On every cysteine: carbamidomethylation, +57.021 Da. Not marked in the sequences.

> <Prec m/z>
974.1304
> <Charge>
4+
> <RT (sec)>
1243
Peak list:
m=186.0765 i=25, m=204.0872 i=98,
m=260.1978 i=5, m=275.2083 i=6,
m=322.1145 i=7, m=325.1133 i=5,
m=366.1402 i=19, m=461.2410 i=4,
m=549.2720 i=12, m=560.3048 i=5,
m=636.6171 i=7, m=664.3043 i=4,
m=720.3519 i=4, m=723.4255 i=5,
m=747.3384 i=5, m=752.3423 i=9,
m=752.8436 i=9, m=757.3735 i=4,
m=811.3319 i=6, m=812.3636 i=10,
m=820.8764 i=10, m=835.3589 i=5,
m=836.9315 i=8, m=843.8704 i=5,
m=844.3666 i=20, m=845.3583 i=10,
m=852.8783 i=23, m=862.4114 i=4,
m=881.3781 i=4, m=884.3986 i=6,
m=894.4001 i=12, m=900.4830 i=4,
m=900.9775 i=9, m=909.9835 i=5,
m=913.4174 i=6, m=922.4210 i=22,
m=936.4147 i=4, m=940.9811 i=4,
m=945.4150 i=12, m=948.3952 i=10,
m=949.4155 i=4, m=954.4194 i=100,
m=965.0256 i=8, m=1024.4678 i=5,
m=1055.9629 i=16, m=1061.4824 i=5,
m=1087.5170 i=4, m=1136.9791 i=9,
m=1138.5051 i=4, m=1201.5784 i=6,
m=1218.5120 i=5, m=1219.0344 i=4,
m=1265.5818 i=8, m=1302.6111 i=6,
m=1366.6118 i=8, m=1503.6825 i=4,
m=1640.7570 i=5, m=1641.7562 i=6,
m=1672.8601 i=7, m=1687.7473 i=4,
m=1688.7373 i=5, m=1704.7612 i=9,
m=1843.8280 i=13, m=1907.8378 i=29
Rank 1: SN[Glycan:HexNAc2Hex11]HTGFLHM[Oxidation]DCEIK
How sure: 0.90
Elemental formula: C153H245N23O89S2
Bonds covered: 9 of 13
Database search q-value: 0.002
Protein: Inactive rhomboid protein 2 (RHBDF2, Q6PJF5)
Position in protein: 583-596
Neutral mass: 3892.492 Da
Peak labels: 186.0765 -> HexNAc-H2O, 204.0872 -> HexNAc, 260.1978 -> y2, 322.1145 -> b3-17, 366.1402 -> HexHexNAc, 549.2720 -> y4, 636.6171 -> Y1^3, 664.3043 -> y5, 747.3384 -> y6-64, 752.3423 -> y12^2, 752.8436 -> y12^2+i, 757.3735 -> b7, 811.3319 -> y6, 852.8783 -> Y0^2, 884.3986 -> y7-64, 948.3952 -> y7, 954.4194 -> Y1^2, 1055.9629 -> Y2^2, 1061.4824 -> y8, 1136.9791 -> Y3^2, 1201.5784 -> y10-64, 1265.5818 -> y10, 1366.6118 -> y11, 1503.6825 -> y12, 1704.7612 -> Y0, 1907.8378 -> Y1

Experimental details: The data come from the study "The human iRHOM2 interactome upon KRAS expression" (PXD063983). Source organism: Homo sapiens. Sample details: material: cells (anti-HA immunoprecipitate); genotype: HA-iRhom2 wild type; treatment: GFP control; medium: DMEM high glucose with 10% FBS; extract: anti-HA pull-down, on-bead tryptic digest. Peptides were produced with trypsin as the protease. These are HCD spectra acquired on Q Exactive.